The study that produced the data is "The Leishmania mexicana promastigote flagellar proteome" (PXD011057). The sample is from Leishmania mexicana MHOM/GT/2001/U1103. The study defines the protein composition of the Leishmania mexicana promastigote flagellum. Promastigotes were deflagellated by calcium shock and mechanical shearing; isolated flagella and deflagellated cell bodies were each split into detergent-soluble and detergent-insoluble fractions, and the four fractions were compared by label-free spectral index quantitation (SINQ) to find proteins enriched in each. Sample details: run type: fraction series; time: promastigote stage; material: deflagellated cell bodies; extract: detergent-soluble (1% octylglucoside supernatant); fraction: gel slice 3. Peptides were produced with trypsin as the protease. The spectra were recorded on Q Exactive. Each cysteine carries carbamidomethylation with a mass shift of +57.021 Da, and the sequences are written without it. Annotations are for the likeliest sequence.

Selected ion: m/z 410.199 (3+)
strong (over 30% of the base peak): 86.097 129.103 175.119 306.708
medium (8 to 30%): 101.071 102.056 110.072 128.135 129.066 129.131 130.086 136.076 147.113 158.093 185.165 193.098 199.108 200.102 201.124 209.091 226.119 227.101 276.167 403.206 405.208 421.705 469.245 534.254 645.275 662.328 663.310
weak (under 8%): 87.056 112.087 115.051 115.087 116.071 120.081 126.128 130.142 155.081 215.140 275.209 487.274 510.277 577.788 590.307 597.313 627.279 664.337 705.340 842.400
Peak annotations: 175.119: y1 +R, 276.167: y2 +T, 405.208: y3 +E, 534.254: y4 +E, 469.245: b4, 158.093: y1-NH3, 226.119: b2-NH3, 87.056: a1, 102.056: E immonium, 112.087: R-NH3 immonium
Candidate: NKPEPEEETR, probability 0.99
PTMs: none | Intensity explained: 25% | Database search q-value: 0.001 | Protein: DNAJ domain protein (LMXM_24_0520, E9AWP2) | Protein positions: 623-632 | Species: Leishmania mexicana | Neutral mass: 1227.575 Da | Residues whose order the peaks leave open: N1-E4, P5-E6